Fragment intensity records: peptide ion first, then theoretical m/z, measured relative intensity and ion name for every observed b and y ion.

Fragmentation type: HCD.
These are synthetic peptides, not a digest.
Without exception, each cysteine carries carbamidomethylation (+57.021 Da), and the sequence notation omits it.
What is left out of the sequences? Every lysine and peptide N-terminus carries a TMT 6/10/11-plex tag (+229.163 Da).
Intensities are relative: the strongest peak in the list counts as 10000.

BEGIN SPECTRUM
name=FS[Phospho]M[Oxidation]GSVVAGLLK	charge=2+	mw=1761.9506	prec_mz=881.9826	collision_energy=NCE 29
376.276/10000 <y1>
377.239/4099 <b1>
489.360/4299 <y2>
544.237/3000 <b2>
602.444/1200 <y3>
659.465/6001 <y4>
691.272/500 <b3>
730.502/6802 <y5>
748.294/600 <b4>
829.571/4199 <y6>
928.639/2300 <y7>
934.394/700 <b6>
1015.671/900 <y8>
1033.463/1100 <b7>
1072.693/2300 <y9>
1104.500/900 <b8>
1219.728/1700 <y10>
1274.605/500 <b10>
END SPECTRUM

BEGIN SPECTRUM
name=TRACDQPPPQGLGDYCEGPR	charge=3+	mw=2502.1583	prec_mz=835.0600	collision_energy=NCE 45
175.119/1300 <y1>
244.163/600 <b2^2+>
272.172/300 <y2>
279.682/300 <b3^2+>
329.193/2300 <y3>
331.218/200 <b1>
359.697/500 <b4^2+>
417.210/10000 <b5^2+>
458.236/600 <y4>
481.240/2700 <b6^2+>
487.319/300 <b2>
529.766/1801 <b7^2+>
558.356/400 <b3>
578.293/600 <b8^2+>
618.266/600 <y5>
718.387/600 <b4>
781.330/3000 <y6>
833.414/5200 <b5>
943.457/200 <b15^2+>
953.378/800 <y8>
961.472/1600 <b6>
1066.462/200 <y9>
1123.484/1100 <y10>
1251.542/300 <y11>
1348.595/1100 <y12>
1445.648/300 <y13>
END SPECTRUM

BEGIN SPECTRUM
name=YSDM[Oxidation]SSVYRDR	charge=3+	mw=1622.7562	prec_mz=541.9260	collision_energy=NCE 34
175.119/8335 <y1>
398.209/1666 <y6^2+>
441.725/833 <y7^2+>
515.243/8335 <y8^2+>
595.292/10000 <b3>
725.330/3333 <b10^2+>
END SPECTRUM

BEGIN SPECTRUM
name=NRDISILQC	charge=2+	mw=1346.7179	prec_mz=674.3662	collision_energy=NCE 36
179.048/5498 <y1>
307.107/2100 <y2>
408.232/7300 <b5^2+>
464.774/7100 <b6^2+>
521.316/10000 <b7^2+>
585.346/8599 <b8^2+>
615.341/3799 <b3>
815.457/3799 <b5>
928.541/8999 <b6>
1041.625/8599 <b7>
END SPECTRUM

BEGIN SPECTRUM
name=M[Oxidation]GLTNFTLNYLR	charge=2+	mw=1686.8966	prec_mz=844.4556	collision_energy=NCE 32
175.119/10000 <y1>
288.203/1000 <y2>
377.206/2800 <b1>
451.266/1100 <y3>
547.311/1700 <b3>
565.309/1600 <y4>
648.359/1000 <b4>
678.393/2100 <y5>
762.402/2400 <b5>
779.441/2400 <y6>
909.470/1400 <b6>
926.509/2300 <y7>
1010.518/1801 <b7>
1040.552/5498 <y8>
1123.602/1300 <b8>
1141.600/5098 <y9>
1237.645/1500 <b9>
1254.684/1700 <y10>
1311.706/8501 <y11>
1400.708/900 <b10>
END SPECTRUM

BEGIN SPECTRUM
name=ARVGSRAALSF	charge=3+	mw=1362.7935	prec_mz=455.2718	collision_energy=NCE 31
166.086/10000 <y1>
229.158/2708 <b2^2+>
253.118/5835 <y2>
428.769/417 <b6^2+>
464.288/833 <b7^2+>
499.806/833 <b8^2+>
556.349/1666 <b9^2+>
599.865/625 <b10^2+>
808.431/1042 <y8>
907.500/1250 <y9>
END SPECTRUM

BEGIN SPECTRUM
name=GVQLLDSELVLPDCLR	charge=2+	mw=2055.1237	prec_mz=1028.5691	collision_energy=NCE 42
175.119/5000 <y1>
287.192/6802 <b1>
288.203/1400 <y2>
386.260/6401 <b2>
448.234/10000 <y3>
514.319/8901 <b3>
563.261/300 <y4>
627.403/3899 <b4>
660.313/2400 <y5>
740.487/1300 <b5>
773.397/900 <y6>
855.514/2500 <b6>
872.466/500 <y7>
942.546/800 <b7>
985.550/900 <y8>
1071.588/1899 <b8>
1114.593/100 <y9>
1184.672/900 <b9>
1201.625/1801 <y10>
1283.741/200 <b10>
1316.651/300 <y11>
1429.736/200 <y12>
1542.820/100 <y13>
END SPECTRUM

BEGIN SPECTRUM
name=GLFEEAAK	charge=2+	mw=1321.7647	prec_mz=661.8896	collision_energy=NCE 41
287.192/8398 <b1>
376.276/7798 <y1>
400.276/8398 <b2>
447.313/5098 <y2>
518.350/6401 <y3>
547.344/4900 <b3>
647.393/4299 <y4>
676.387/7202 <b4>
776.435/3799 <y5>
805.429/10000 <b5>
876.466/7100 <b6>
923.504/3301 <y6>
947.504/2900 <b7>
1036.588/1100 <y7>
END SPECTRUM

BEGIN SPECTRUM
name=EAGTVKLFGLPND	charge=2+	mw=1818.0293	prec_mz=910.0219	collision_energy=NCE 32
248.088/300 <y2>
345.140/3301 <y3>
359.213/800 <b1>
430.250/400 <b2>
458.225/300 <y4>
522.826/800 <b6^2+>
579.368/1000 <b7^2+>
588.319/200 <b4>
652.903/2200 <b8^2+>
662.314/200 <y6>
681.413/5298 <b9^2+>
687.387/400 <b5>
737.955/10000 <b10^2+>
843.503/1300 <b12^2+>
1044.645/400 <b6>
1132.656/300 <y8>
1157.729/400 <b7>
1304.798/300 <b8>
1361.819/300 <b9>
1474.903/600 <b10>
END SPECTRUM

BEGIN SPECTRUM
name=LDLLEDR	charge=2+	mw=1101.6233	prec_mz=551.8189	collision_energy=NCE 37
175.119/10000 <y1>
290.146/6802 <y2>
343.254/1600 <b1>
419.188/300 <y3>
458.281/6802 <b2>
532.273/500 <y4>
571.365/4900 <b3>
645.357/4900 <y5>
684.449/3999 <b4>
760.384/1700 <y6>
813.492/4399 <b5>
928.519/4900 <b6>
END SPECTRUM

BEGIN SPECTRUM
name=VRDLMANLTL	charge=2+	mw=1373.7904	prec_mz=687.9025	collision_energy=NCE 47
132.102/3274 <y1>
233.150/5092 <y2>
329.239/3637 <b1>
422.749/7093 <b5^2+>
458.268/4547 <b6^2+>
485.340/2181 <b2>
515.289/10000 <b7^2+>
600.367/4547 <b3>
713.451/2001 <b4>
844.491/3637 <b5>
915.528/2909 <b6>
1029.571/7093 <b7>
END SPECTRUM

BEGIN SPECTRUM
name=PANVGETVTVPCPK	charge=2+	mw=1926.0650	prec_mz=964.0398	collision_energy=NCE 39
376.276/2400 <y1>
398.260/2100 <b2>
473.328/10000 <y2>
512.303/4700 <b3>
611.371/2300 <b4>
633.359/1200 <y3>
668.393/1200 <b5>
730.412/8198 <y4>
797.435/2500 <b6>
829.480/700 <y5>
898.483/2300 <b7>
930.528/400 <y6>
997.552/1400 <b8>
1098.599/2200 <b9>
1197.668/800 <b10>
END SPECTRUM

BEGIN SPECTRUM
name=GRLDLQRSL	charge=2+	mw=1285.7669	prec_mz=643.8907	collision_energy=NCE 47
132.102/3833 <y1>
219.134/2000 <y2>
287.192/833 <b1>
336.206/10000 <b4^2+>
375.235/1333 <y3>
392.748/667 <b5^2+>
443.293/2167 <b2>
456.777/1000 <b6^2+>
503.294/4834 <y4>
534.827/1333 <b7^2+>
578.343/833 <b8^2+>
616.378/6831 <y5>
671.404/4666 <b4>
731.405/1500 <y6>
784.488/833 <b5>
844.489/833 <y7>
912.546/1500 <b6>
END SPECTRUM